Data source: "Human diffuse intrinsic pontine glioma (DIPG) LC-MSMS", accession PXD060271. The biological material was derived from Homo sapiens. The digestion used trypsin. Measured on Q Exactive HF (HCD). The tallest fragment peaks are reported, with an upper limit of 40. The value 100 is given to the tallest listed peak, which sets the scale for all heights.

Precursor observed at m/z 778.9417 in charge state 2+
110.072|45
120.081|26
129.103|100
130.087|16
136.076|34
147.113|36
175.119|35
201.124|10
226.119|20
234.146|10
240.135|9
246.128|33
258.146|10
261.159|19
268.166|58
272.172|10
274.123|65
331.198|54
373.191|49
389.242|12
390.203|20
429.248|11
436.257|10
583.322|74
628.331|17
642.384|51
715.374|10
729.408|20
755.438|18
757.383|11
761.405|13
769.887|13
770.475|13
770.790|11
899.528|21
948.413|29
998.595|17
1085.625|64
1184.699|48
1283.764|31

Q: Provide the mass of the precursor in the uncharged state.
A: Neutral mass = 2 × (m/z − 1.00728) = 1555.869 Da.

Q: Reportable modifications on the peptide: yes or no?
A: Yes (propionamide on C2).

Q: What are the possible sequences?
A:
1. VC(+71.04)VVSVEKPTLPSK (90%)

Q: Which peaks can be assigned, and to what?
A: y1-H2O = 129.10 | y1-NH3 = 130.09 | y1 = 147.11 | y2 = 234.15 | int. EK-H2O = 240.14 | a2 = 246.13 | int. EK = 258.15 | b2 = 274.12 | y3 = 331.20 | b3 = 373.19 | y6 = 642.38 | y13++ = 729.41 | y7 = 770.48 | y8 = 899.53 | y9 = 998.60 | y10 = 1085.63 | y11 = 1184.70 | y12 = 1283.76

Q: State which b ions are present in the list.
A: b2 and b3.